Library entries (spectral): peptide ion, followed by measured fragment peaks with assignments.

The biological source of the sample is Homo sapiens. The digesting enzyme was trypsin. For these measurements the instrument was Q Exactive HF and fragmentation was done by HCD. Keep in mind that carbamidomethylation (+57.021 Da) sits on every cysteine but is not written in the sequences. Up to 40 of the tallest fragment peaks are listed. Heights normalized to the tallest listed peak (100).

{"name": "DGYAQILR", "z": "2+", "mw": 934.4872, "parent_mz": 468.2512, "mz": [136.076, 600.382, 529.345, 175.119, 401.287, 288.203, 336.118, 183.113, 763.445, 448.255, 200.103, 201.123, 290.113, 145.061, 207.113, 173.055, 193.097, 512.319, 708.337, 583.356, 271.176, 579.295, 211.107, 119.049, 690.324, 102.055, 318.107, 511.335, 235.108, 308.124, 313.187, 830.449, 391.233, 127.051, 147.112, 221.092, 340.149, 216.946, 384.259, 101.071], "intensity": [100, 57, 27, 14, 12, 8, 8, 7, 6, 6, 5, 5, 5, 5, 4, 4, 4, 4, 4, 4, 3, 3, 3, 3, 2, 2, 2, 2, 2, 2, 2, 2, 2, 2, 2, 2, 2, 2, 2, 2], "label": ["Y immonium", "y5", "y4", "y1", "y3", "y2", "b3", "", "y6", "", "int. AQ", "", "", "a2", "int. YA-CO", "b2", "int. GY-CO", "y4-NH3", "", "y5-NH3", "y2-NH3", "", "", "", "", "", "b3-H2O", "y4-H2O", "int. YA", "a3", "int. AQI", "", "", "", "", "int. GY", "", "", "y3-NH3", "Q immonium"]}
ID confidence: 0.99

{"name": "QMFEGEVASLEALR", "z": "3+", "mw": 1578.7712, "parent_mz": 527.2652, "mz": [688.399, 488.282, 120.081, 759.436, 601.367, 359.240, 187.144, 175.119, 173.128, 215.139, 722.279, 704.267, 201.124, 839.466, 136.075, 277.118, 102.056, 167.081, 298.176, 334.138, 216.580, 411.263, 397.243, 741.424, 216.607, 187.072, 260.106, 821.345, 101.071, 390.149, 159.076, 242.095, 288.202, 519.194, 129.102, 363.182, 518.207, 143.118, 271.176, 158.092], "intensity": [100, 99, 57, 53, 48, 44, 43, 40, 38, 36, 33, 22, 22, 21, 20, 20, 16, 14, 14, 14, 14, 13, 13, 12, 12, 11, 11, 10, 10, 9, 9, 9, 9, 8, 8, 8, 8, 8, 8, 8], "label": ["y6", "y4", "F immonium", "y7", "y5", "y3", "", "y1", "int. SL-CO", "", "b6", "b6-H2O", "int. SL", "", "", "int. FE", "E immonium", "", "", "int. FEG", "", "", "", "y7-H2O", "", "int. EG", "b2", "b7", "a1", "b3-NH3", "int. AS", "b2-H2O", "y2", "b4-NH3", "", "", "b4-H2O", "", "y2-NH3", "y1-NH3"]}
ID confidence: 0.99